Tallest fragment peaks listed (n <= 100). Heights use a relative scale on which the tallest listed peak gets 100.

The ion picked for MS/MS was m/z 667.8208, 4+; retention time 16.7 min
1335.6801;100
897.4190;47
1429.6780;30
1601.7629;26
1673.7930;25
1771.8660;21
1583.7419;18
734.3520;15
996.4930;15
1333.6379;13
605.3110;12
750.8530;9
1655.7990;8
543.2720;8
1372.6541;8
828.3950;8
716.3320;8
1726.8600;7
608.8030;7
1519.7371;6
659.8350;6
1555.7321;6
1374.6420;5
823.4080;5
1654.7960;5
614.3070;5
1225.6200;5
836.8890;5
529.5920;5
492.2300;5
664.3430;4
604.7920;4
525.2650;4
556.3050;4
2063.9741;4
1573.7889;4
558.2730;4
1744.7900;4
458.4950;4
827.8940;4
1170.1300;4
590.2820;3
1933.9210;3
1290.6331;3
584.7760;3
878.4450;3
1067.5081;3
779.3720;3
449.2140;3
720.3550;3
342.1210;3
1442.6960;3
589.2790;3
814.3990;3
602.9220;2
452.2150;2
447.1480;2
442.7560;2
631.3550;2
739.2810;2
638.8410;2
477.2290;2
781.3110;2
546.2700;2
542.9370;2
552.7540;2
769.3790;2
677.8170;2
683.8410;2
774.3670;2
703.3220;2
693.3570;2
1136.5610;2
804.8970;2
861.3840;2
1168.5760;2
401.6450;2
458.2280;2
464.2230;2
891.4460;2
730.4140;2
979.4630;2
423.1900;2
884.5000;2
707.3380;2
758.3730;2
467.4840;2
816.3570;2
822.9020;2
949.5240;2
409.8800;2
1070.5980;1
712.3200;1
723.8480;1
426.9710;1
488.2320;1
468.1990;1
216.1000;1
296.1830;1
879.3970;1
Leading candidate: STRSAKPVGPEDM[Oxidation]GATAVYELDTEK
ID confidence: high
Modified residues: oxidation on M13
Mass error: -5.9 ppm
Bond coverage: 12 of 24
Organism: Homo sapiens
Observed mass: 2667.254 Da
Peak identities: {"y4": 492.23, "y5": 605.31, "y6": 734.35, "y7": 897.42, "y7++": 449.21, "y8": 996.49, "y9": 1067.51, "y10": 1168.58, "b6": 631.36, "b9": 884.50, "b9++": 442.76, "b12": 1225.62, "b13": 1372.65, "b13+++": 458.23, "b14": 1429.68, "b14+++": 477.23, "b15++": 750.85, "b16": 1601.76, "b17++": 836.89, "b17+++": 558.27, "b18": 1771.87, "b20": 2063.97, "y7-H2O": 879.40, "y8-NH3": 979.46, "y9-H2O++": 525.27, "b12-NH3++": 604.79, "b13-H2O++": 677.82, "b16-H2O": 1583.74, "b17-H2O": 1654.80, "b17-NH3": 1655.80, "b17-H2O++": 827.89, "b17-NH3++": 828.40}

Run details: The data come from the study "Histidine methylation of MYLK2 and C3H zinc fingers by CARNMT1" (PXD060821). Species listed for the study: Caenorhabditis elegans and Homo sapiens. Recorded for this sample: strain: Flp-In T-REx 293 (HEK293-derived). Cleaved with trypsin. MS instrument: timsTOF Pro.